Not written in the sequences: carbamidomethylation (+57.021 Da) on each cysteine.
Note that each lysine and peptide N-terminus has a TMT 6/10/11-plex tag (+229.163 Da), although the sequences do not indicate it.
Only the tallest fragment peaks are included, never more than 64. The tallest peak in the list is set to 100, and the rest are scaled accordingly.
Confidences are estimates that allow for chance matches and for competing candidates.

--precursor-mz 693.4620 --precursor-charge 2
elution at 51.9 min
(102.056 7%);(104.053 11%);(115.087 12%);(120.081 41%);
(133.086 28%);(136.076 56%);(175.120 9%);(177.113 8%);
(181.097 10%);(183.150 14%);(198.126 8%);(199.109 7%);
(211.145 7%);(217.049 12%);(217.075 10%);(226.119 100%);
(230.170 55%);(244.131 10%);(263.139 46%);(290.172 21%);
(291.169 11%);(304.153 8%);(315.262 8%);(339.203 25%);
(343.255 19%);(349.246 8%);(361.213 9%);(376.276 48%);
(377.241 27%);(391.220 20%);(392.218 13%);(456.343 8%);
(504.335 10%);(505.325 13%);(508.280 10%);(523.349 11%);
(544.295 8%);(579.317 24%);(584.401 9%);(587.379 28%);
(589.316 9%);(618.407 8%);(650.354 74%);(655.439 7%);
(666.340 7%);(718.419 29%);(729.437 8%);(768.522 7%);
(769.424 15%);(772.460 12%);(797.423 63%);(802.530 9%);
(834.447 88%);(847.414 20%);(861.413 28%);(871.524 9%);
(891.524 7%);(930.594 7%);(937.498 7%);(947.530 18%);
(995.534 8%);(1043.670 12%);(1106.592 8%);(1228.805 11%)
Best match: ILQALLEK, good
Mods: only the fixed ones
Elemental formula: C59[13C]8H118N12[15N]2O16
Monoisotopic mass: 1384.9059 Da
Share of listed intensity explained: 17%
Bonds covered: 7 of 7
Residues whose order the peaks leave open: none
Ion assignments: 102.056 is Imm-E | 230.170 is intact tag | 315.262 is a1 | 343.255 is b1 | 376.276 is y1 | 456.343 is b2 | 505.325 is y2 | 584.401 is b3 | 618.407 is y3 | 655.439 is b4 | 768.522 is b5 | 802.530 is y5 | 930.594 is y6 | 1043.670 is y7

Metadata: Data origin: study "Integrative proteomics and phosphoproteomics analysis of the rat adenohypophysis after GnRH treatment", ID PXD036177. This sample is of Rattus norvegicus origin. The sample was digested using trypsin. Fragment spectra were generated by HCD and measured on Q Exactive HF.